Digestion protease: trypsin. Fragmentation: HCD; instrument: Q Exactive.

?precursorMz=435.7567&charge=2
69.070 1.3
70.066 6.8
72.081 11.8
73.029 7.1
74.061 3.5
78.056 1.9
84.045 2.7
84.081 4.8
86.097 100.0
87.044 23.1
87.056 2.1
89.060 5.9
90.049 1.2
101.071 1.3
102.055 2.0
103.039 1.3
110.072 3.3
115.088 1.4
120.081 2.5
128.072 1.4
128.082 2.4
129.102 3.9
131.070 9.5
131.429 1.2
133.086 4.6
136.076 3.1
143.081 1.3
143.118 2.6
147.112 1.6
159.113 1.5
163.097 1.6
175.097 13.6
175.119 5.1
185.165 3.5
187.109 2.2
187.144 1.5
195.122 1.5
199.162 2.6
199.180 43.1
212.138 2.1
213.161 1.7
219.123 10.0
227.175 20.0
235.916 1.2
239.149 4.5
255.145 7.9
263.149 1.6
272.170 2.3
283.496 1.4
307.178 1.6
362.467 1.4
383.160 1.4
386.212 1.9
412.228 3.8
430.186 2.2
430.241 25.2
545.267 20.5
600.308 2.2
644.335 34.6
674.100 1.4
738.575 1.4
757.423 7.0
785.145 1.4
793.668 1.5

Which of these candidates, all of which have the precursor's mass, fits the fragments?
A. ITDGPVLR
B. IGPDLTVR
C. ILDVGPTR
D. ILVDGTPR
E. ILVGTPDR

D

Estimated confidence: almost certain
Explained peaks:
  86.097 Imm-L/I
  199.180 a2
  644.335 y6
  430.241 y4
  545.267 y5
  227.175 b2
  72.081 Imm-V
  255.145 y2-17
  757.423 y7
  70.066 Imm-P
  175.119 y1
  412.228 y4-18
  74.061 Imm-T
  185.165 int. LV-28
  272.170 y2
  213.161 int. LV